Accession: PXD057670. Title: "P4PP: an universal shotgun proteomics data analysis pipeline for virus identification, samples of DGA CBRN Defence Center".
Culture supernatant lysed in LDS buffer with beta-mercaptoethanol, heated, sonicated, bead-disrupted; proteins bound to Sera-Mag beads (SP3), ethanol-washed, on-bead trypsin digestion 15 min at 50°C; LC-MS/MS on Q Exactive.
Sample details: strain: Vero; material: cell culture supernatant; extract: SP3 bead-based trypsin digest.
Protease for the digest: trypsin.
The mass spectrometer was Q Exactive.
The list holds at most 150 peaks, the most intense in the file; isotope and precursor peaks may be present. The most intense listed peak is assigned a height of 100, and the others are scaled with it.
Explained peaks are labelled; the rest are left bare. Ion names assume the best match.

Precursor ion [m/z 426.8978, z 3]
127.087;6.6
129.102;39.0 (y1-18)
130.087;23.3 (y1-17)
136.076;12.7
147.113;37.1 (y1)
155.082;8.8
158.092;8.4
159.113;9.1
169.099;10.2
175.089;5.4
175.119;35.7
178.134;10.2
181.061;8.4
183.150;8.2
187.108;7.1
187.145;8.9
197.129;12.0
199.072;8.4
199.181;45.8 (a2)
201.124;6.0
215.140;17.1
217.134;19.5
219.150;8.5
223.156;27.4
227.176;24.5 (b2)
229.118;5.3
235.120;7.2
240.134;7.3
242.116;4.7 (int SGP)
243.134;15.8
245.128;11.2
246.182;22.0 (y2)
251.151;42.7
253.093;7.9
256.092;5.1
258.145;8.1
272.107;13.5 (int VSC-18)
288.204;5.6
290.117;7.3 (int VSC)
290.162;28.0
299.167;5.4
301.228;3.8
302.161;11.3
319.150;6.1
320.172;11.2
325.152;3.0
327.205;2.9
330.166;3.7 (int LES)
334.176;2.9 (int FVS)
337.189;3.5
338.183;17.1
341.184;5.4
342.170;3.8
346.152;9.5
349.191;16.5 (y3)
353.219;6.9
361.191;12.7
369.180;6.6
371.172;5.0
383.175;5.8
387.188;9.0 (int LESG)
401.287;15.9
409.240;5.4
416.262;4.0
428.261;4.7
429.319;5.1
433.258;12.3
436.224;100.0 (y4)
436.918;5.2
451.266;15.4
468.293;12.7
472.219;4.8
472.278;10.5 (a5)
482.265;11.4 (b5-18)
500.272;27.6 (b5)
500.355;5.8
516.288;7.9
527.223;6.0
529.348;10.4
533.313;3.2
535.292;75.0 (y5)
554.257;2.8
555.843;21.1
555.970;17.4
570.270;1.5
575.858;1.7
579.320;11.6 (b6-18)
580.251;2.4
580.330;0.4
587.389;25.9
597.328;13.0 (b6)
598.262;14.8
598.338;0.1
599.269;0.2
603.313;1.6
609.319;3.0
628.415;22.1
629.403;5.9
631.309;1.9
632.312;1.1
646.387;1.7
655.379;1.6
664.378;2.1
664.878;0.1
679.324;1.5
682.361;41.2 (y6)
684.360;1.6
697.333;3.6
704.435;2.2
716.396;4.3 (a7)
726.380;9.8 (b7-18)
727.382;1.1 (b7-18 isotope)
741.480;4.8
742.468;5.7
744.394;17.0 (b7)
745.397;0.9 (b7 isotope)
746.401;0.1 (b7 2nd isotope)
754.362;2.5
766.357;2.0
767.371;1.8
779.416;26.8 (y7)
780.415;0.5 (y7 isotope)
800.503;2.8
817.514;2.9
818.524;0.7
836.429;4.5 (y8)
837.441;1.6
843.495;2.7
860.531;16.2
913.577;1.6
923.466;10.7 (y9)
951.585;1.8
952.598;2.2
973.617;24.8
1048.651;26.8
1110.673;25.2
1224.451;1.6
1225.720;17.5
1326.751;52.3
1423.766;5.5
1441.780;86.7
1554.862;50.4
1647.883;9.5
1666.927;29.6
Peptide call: ILESGPFVSCVK, probability 99%
Modified residues: none | Theoretical neutral mass: 1277.6690 Da | Precursor error: +2.0 ppm | Intensity explained: 35% | Bond coverage: 10 of 11 | Observed mass: 1277.672 Da | Order not fixed by the main ion series: none
Probable second peptide in the scan: HISLQLDTDHLTLLTTRR (5+), giving 175.119 y1, 251.151 b2, 338.183 b3, 451.266 b4, 533.313 y4, 860.531 y7, 973.617 y8, 1110.673 y9, 1326.751 y11, 1441.780 y12, 1554.862 y13